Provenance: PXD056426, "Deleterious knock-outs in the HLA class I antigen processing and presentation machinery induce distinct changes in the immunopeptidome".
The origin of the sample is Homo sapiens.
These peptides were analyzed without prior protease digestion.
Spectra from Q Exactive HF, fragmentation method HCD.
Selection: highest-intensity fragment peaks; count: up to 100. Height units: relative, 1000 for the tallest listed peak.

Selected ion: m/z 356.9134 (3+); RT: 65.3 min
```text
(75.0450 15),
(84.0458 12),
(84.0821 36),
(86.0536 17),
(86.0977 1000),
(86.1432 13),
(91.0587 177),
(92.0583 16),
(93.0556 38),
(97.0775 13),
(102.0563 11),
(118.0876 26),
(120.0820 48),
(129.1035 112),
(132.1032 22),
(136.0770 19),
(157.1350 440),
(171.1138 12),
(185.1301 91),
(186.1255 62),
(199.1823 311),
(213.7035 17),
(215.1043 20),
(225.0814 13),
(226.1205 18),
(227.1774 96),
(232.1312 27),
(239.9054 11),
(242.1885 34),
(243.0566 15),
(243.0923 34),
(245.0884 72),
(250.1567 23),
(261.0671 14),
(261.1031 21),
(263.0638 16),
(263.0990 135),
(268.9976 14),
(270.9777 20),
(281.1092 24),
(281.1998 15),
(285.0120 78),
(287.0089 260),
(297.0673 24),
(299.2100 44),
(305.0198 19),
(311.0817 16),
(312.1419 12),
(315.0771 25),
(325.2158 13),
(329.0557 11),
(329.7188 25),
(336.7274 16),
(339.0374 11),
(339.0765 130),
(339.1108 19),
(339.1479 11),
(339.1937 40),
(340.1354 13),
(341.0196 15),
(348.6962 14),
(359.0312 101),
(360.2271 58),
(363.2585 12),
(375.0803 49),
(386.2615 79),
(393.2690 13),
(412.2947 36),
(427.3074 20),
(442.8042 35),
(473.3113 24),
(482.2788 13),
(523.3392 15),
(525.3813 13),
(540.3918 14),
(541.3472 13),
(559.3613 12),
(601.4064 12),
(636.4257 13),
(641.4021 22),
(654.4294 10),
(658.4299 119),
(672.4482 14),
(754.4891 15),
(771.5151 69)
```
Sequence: ALILGKIKNV
Certainty: 0.99
Other candidates: none close
Elemental formula: C50H93N13O12; Mass error: +10.9 ppm; Matched intensity: 58%; Protein match: S-methyl-5'-thioadenosine phosphorylase (MTAP, Q13126); Taxon: Homo sapiens
Interpreted peaks: {"84.0821": "immonium K-NH3", "86.0977": "immonium L/I", "118.0876": "y1", "157.1350": "a2", "171.1138": "internal LG", "185.1301": "b2", "186.1255": "internal GK", "199.1823": "internal LI-CO", "215.1043": "y2-NH3", "227.1774": "internal LI", "232.1312": "y2", "242.1885": "internal KI", "299.2100": "internal LGK", "329.7188": "y6²⁺", "360.2271": "y3", "386.2615": "y7²⁺", "412.2947": "internal ILGK", "427.3074": "internal GKIK", "442.8042": "y8²⁺", "473.3113": "y4", "601.4064": "y5", "641.4021": "y6-NH3", "658.4299": "y6", "754.4891": "y7-NH3", "771.5151": "y7"}